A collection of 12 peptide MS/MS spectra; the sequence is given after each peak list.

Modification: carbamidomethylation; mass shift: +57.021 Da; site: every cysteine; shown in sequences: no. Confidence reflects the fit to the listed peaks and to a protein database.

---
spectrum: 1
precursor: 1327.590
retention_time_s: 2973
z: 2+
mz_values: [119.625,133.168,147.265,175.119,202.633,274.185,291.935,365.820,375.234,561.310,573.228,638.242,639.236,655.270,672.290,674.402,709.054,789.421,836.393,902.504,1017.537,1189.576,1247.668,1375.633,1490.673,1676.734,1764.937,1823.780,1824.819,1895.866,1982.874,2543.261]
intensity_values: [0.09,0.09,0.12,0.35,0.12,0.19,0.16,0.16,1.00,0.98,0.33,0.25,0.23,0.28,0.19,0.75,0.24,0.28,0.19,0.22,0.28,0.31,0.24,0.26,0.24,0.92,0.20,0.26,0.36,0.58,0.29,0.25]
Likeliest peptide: SNNQEVSAFGEDGEGDDLDLWTVR selected as M+1
Confidence: probable, 90%
Chemical formula: C111H165N31O45
Bond coverage: 15 of 23
Neutral mass: 2653.165 Da (M+1 peak)
Annotation: y1 175.119, y2 274.185, y3 375.234, y4 561.310, y5 674.402, y6 789.421, y7 902.504, y8 1017.537, y10 1189.576, y12 1375.633, y13 1490.673, y15 1676.734, y16 1823.780, b5 573.228, b6 672.290, b6-NH3 655.270

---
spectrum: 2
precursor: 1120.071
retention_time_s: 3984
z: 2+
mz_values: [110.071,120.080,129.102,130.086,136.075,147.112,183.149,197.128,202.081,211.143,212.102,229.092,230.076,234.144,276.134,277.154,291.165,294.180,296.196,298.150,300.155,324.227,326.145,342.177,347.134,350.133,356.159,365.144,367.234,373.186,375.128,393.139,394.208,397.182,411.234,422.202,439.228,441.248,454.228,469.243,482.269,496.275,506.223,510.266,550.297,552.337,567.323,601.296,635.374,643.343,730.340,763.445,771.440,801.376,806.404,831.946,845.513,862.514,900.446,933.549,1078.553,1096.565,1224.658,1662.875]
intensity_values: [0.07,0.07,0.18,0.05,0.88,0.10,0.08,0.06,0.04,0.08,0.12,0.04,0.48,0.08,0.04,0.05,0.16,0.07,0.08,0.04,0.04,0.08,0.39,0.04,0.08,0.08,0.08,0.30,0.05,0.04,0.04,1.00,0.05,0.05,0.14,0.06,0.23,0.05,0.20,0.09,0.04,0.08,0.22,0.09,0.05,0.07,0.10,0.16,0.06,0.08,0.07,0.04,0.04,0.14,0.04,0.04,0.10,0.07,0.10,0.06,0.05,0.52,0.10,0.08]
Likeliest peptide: [+43.0058]-DAYLAPNNLKPVVAEFYGSK
Confidence: confident, 99%
Chemical formula: C103H155N25O31
Bond coverage: 14 of 19
Neutral mass: 2238.127 Da
Annotation: y1 147.112, y2 234.144, y3 291.165, y4 454.228, y5 601.296, y6 730.340, y7 801.376, y8 900.446, y10 1096.565, y11 1224.658, y15 1662.875, y15^2+ 831.946, b2 230.076, b3 393.139, b4 506.223, y1-H2O 129.102, y1-NH3 130.086, y10-H2O 1078.553, b3-H2O 375.128, a2 202.081, a3 365.144, int PV 197.128, int PN 212.102, int NN 229.092, int YL 277.154, int PVV 296.196, int VAE 300.155, int PNN 326.145, int NNL 342.177, int PVVA 367.234, int APNN 397.182, int PNNL 439.228, int PVVAE 496.275, int PNNLK 567.323, int PVVAEF 643.343, immonium F 120.080, immonium Y 136.075

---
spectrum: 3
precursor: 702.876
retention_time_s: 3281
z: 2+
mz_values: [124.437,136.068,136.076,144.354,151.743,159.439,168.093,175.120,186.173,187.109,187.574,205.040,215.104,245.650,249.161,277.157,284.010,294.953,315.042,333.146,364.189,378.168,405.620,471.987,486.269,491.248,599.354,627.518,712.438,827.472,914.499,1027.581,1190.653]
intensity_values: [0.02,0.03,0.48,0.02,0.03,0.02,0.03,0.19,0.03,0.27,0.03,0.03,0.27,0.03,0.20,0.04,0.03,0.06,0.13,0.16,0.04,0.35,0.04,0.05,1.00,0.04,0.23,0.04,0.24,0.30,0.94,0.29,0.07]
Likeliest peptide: N[+0.9840]VYLSDLIPVDR
Confidence: confident, 99%
Chemical formula: C63H101N15O21
Bond coverage: 8 of 11
Neutral mass: 1403.737 Da
Annotation: y1 175.120, y4 486.269, y5 599.354, y6 712.438, y7 827.472, y8 914.499, y9 1027.581, y10 1190.653, b2 215.104, b3 378.168, b4 491.248, a2 187.109, int YL-CO 249.161, int YL 277.157, int YLS 364.189, immonium Y 136.076

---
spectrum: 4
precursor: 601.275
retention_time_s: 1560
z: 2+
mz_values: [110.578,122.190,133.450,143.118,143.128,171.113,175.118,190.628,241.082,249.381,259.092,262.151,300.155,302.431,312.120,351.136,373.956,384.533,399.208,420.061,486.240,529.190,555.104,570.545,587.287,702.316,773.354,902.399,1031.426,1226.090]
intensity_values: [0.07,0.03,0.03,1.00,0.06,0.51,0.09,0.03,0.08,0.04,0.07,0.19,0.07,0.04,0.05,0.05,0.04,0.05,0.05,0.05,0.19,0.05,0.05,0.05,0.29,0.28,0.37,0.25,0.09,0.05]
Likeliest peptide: GLEEADTSHSR
Confidence: confident, 99%
Chemical formula: C47H76N16O21
Bond coverage: 9 of 10
Neutral mass: 1200.535 Da
Annotation: y1 175.118, y2 262.151, y3 399.208, y4 486.240, y5 587.287, y6 702.316, y7 773.354, y8 902.399, y9 1031.426, b2 171.113, b3 300.155, a2 143.118, int EE-H2O 241.082, int EE 259.092

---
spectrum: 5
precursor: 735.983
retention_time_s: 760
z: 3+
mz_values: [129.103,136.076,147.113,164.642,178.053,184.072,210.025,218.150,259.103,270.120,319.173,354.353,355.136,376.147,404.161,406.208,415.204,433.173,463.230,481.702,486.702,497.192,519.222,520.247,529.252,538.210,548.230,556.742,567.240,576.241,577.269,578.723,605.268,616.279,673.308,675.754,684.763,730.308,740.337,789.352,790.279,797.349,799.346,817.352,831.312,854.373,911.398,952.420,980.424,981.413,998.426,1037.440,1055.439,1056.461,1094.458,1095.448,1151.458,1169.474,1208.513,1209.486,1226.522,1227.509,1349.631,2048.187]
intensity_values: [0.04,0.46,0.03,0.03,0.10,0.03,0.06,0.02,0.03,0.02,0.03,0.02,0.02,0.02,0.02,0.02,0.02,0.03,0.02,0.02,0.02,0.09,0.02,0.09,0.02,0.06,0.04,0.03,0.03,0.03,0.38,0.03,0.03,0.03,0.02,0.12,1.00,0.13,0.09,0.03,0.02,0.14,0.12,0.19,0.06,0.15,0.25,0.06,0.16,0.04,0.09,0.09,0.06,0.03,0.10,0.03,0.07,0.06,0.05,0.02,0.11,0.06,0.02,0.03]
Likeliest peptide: GSGGRSGSGGGYGGGSGGGGYSGGSGGR
Confidence: probable, 85%
Chemical formula: C84H128N34O37
Bond coverage: 12 of 27
Neutral mass: 2204.927 Da
Annotation: y7 577.269, y8 740.337, y9 797.349, y10 854.373, y11 911.398, y13 1055.439, y14^2+ 556.742, y15 1169.474, y16 1226.522, b4 259.103, b5 415.204, b11 817.352, b12 980.424, b13 1037.440, b13^2+ 519.222, b14 1094.458, b15^2+ 576.241, y14-NH3 1095.448, y14-NH3^2+ 548.230, y16-H2O 1208.513, y16-NH3 1209.486, b3-H2O 184.072, b11-H2O 799.346, b12-H2O^2+ 481.702, b15-H2O^2+ 567.240, a12 952.420, precursor-NH3^3+ 730.308, immonium Y 136.076

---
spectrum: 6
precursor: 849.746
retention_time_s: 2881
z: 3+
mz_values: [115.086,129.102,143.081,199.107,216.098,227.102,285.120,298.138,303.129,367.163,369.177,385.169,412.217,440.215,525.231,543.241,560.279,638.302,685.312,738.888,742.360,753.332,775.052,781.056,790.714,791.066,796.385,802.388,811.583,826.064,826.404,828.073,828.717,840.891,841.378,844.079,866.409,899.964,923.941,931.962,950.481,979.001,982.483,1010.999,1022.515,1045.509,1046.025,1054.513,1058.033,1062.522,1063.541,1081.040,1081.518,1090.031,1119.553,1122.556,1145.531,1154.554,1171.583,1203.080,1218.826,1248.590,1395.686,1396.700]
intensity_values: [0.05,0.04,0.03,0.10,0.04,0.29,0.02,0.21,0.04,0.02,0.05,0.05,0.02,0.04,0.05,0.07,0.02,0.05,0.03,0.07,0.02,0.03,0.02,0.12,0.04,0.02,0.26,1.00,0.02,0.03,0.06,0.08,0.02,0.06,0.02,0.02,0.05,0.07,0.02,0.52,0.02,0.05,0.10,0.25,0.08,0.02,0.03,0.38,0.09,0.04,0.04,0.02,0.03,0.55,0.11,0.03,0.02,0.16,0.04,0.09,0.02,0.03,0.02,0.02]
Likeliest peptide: AAPEASGTPSSDAVSRLEEEM[+15.9949]RKL
Confidence: probable, 90%
Chemical formula: C104H175N31O41S
Bond coverage: 10 of 23
Neutral mass: 2546.216 Da
Annotation: y8 1063.541, y12^2+ 738.888, y16^2+ 931.962, y17^2+ 982.483, y18^2+ 1010.999, y19^2+ 1054.513, y20^2+ 1090.031, y21^2+ 1154.554, y22^2+ 1203.080, y22^3+ 802.388, y23^3+ 826.064, b2 143.081, b4 369.177, b5 440.215, b8 685.312, y16-CH4SO^2+ 899.964, y18-CH4SO^2+ 979.001, y19-CH4SO^2+ 1022.515, y19-H2O^2+ 1045.509, y20-CH4SO^2+ 1058.033, y20-NH3^2+ 1081.518, y21-CH4SO^2+ 1122.556, a2 115.086, a5 412.217, precursor-NH3^3+ 844.079, int TP 199.107, int ASG 216.098, int PE 227.102, int APE 298.138, int PEAS 385.169, int PEASGT 543.241, y23^3+ 13C 826.404

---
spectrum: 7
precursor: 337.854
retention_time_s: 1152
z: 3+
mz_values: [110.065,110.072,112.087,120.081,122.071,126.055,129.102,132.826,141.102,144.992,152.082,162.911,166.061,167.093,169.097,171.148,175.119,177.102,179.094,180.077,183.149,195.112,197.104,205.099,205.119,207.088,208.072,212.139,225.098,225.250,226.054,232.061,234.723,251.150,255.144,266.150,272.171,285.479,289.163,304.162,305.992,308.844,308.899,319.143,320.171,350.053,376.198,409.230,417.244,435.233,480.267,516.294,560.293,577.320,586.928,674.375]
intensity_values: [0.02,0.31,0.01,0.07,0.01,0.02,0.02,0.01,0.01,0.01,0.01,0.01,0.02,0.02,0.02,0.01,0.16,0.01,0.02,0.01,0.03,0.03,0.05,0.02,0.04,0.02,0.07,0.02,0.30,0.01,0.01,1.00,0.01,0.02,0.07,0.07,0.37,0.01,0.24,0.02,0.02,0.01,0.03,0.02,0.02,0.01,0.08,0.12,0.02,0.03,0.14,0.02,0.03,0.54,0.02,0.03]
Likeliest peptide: SHLPPAHPR
Confidence: confident, 99%
Chemical formula: C45H70N16O11
Bond coverage: 8 of 8
Neutral mass: 1010.540 Da
Annotation: y1 175.119, y2 272.171, y3 409.230, y3^2+ 205.119, y4 480.267, y5 577.320, y5^2+ 289.163, y6 674.375, y8^3+ 308.844, b2 225.098, b4 435.233, y2-NH3 255.144, y5-NH3 560.293, b2-H2O 207.088, b3-H2O 320.171, a2 197.104, int PA-CO 141.102, int PA 169.097, int PP 195.112, int HL 251.150, int PPA 266.150, immonium H 110.072, immonium R-NH3 112.087

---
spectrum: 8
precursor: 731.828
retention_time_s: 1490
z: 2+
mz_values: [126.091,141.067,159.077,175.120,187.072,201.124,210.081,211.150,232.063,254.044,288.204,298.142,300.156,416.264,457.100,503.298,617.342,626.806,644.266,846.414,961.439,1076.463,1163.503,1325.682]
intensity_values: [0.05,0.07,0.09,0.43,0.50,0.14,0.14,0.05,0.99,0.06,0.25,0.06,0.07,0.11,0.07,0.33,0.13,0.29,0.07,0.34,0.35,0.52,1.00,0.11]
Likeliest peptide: GEISDDDNNSQIR
Confidence: confident, 99%
Chemical formula: C56H91N19O27
Bond coverage: 10 of 12
Neutral mass: 1461.641 Da
Annotation: y1 175.120, y2 288.204, y3 416.264, y4 503.298, y5 617.342, y7 846.414, y8 961.439, y9 1076.463, y10 1163.503, b2 187.072, b3 300.156, a2 159.077, int IS 201.124

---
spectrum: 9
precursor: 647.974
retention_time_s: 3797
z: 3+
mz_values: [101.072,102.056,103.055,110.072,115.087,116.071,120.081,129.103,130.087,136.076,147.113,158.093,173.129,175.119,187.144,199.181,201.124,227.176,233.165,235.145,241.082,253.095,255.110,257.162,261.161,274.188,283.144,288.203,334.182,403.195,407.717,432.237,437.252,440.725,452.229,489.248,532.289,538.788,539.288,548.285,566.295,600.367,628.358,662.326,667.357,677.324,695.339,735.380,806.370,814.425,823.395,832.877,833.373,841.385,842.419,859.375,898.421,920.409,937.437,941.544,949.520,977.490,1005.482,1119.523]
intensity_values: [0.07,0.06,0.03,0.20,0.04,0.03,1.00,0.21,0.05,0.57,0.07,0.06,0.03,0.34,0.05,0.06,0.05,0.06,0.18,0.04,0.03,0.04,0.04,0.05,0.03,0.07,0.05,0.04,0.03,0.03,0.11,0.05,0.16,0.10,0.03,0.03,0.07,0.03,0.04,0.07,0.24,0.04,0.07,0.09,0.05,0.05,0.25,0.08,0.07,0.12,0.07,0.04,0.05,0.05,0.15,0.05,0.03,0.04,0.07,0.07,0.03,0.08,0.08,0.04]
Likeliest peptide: FLDRYFYNQEEYVR
Confidence: confident, 99%
Chemical formula: C91H124N22O26
Bond coverage: 9 of 13
Neutral mass: 1940.900 Da
Annotation: y1 175.119, y2 274.188, y3 437.252, y4 566.295, y6 823.395, y7 937.437, y12^2+ 841.385, b2 261.161, b4 532.289, b6 842.419, b7 1005.482, b8 1119.523, y1-NH3 158.093, y2-NH3 257.162, y4-H2O 548.285, y5-H2O 677.324, y6-NH3 806.370, y6-H2O^2+ 403.195, y7-NH3 920.409, y12-NH3^2+ 832.877, a2 233.165, a6 814.425, a7 977.490, immonium Q 101.072, immonium E 102.056, immonium F 120.081, immonium Y 136.076, y12-NH3^2+ 13C 833.373

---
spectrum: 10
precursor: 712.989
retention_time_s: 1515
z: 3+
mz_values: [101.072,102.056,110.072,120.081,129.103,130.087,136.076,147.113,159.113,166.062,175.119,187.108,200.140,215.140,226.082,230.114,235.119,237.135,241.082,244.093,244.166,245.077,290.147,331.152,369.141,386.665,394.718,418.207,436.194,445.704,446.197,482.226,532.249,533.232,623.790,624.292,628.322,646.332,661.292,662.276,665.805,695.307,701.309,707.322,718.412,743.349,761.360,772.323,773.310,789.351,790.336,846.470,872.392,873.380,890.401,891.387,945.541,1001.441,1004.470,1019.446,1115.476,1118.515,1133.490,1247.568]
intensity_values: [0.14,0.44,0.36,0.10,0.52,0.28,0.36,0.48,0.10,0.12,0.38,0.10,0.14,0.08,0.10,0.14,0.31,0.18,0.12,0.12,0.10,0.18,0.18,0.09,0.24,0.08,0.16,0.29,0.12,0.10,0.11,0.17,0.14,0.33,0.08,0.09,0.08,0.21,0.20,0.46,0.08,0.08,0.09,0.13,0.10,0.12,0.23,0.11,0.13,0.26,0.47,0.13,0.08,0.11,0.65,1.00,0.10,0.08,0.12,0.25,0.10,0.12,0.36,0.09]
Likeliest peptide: HPNSPLDEENLTQEN[+0.9840]QDR
Confidence: probable, 90%
Other possibilities: HPNSPLDEENLTQENQ[+0.9840]DR, unlikely, 5%
The fragments leave the site open.
Chemical formula: C86H133N27O37
Bond coverage: 14 of 17
Neutral mass: 2135.945 Da
Annotation under the best match: y1 175.119, y2 290.147, y3 418.207, y4 533.232, y5 662.276, y6 790.336, y7 891.387, y7^2+ 446.197, y8 1004.470, y9 1118.515, b2 235.119, b4 436.194, b6 646.332, b7 761.360, b8 890.401, b8^2+ 445.704, b9 1019.446, b10 1133.490, b11^2+ 623.790, y6-H2O 772.323, y6-NH3 773.310, y6-H2O^2+ 386.665, b3-H2O 331.152, b6-H2O 628.322, b7-H2O 743.349, b8-H2O 872.392, b8-NH3 873.380, b9-H2O 1001.441, b10-H2O 1115.476, b12-NH3^2+ 665.805, int LT 215.140, int EN-H2O 226.082, int TQ 230.114, int EN 244.093, int DE 245.077, immonium Q 101.072, immonium E 102.056, immonium H 110.072, b11^2+ 13C 624.292

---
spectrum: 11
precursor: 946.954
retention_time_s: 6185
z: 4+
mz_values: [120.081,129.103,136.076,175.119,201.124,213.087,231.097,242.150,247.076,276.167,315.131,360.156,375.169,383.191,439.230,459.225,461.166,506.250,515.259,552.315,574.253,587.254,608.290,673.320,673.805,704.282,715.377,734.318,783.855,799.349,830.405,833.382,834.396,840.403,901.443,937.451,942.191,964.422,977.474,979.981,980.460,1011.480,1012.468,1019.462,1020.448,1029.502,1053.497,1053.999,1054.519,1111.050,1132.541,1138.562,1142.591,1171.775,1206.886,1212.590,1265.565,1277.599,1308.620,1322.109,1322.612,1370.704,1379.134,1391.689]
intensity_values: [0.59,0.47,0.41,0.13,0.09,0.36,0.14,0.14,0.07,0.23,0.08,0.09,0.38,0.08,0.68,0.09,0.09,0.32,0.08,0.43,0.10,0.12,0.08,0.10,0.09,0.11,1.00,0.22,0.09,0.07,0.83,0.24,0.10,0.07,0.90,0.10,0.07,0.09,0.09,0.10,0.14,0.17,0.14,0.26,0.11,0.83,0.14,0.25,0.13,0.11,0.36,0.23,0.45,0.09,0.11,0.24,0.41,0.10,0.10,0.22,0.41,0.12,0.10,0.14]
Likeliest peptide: KMDPDFVDALTEFGIFSEEDKDIIQADYLYTR
Confidence: confident, 99%
Chemical formula: C171H254N38O57S
Bond coverage: 21 of 31
Neutral mass: 3783.787 Da
Annotation: y1 175.119, y2 276.167, y3 439.230, y4 552.315, y5 715.377, y6 830.405, y7 901.443, y8 1029.502, y8^2+ 515.259, y9 1142.591, y11 1370.704, y16^2+ 979.981, y17^2+ 1053.497, y19^2+ 1138.562, b3 375.169, b5 587.254, b6 734.318, b7 833.382, b9 1019.462, b10 1132.541, b14^2+ 783.855, b15^2+ 840.403, b22^2+ 1265.565, b23^2+ 1322.109, y8-H2O 1011.480, y8-NH3 1012.468, y8-H2O^2+ 506.250, b11-H2O^2+ 608.290, int DP 213.087, int TE 231.097, int IQ 242.150, int MD 247.076, int QAD 315.131, int PDF 360.156, int PDFV 459.225, int PDFVD 574.253, immonium F 120.081, immonium Y 136.076, y17^2+ 13C 1053.999, b23^2+ 13C 1322.612

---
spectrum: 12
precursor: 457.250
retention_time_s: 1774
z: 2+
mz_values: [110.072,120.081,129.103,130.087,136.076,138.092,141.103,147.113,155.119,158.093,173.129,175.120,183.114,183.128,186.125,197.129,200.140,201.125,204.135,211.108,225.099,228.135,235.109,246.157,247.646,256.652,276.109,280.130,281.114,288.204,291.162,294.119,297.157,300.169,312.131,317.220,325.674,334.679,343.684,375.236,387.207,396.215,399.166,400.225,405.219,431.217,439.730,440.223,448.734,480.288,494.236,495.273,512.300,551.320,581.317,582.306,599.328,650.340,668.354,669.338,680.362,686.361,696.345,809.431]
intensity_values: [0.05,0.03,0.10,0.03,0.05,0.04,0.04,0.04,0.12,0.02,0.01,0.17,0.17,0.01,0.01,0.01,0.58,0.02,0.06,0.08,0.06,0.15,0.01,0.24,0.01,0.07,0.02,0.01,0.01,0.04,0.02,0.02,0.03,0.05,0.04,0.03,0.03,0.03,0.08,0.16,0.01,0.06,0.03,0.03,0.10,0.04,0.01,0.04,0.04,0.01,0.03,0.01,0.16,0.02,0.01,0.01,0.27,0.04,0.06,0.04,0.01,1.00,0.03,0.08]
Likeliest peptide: NLSSHSLR
Confidence: probable, 90%
Chemical formula: C37H64N14O13
Bond coverage: 7 of 7
Neutral mass: 912.485 Da
Annotation: y1 175.120, y2 288.204, y3 375.236, y4 512.300, y4^2+ 256.652, y5 599.328, y5^2+ 300.169, y6 686.361, y6^2+ 343.684, y7^2+ 400.225, b2 228.135, y1-NH3 158.093, y4-NH3 495.273, y4-H2O^2+ 247.646, y5-H2O 581.317, y5-NH3 582.306, y5-H2O^2+ 291.162, y6-H2O 668.354, y6-NH3 669.338, y6-H2O^2+ 334.679, b2-NH3 211.108, b3-H2O 297.157, a2 200.140, precursor-NH3^2+ 448.734, int LS-CO 173.129, int LS-H2O 183.114, int LS 201.125, int SH 225.099, int SSH-H2O 294.119, int SSH 312.131, int SSHS 399.166, immonium H 110.072

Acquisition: This sample is of Homo sapiens origin. The fragmentation method was HCD.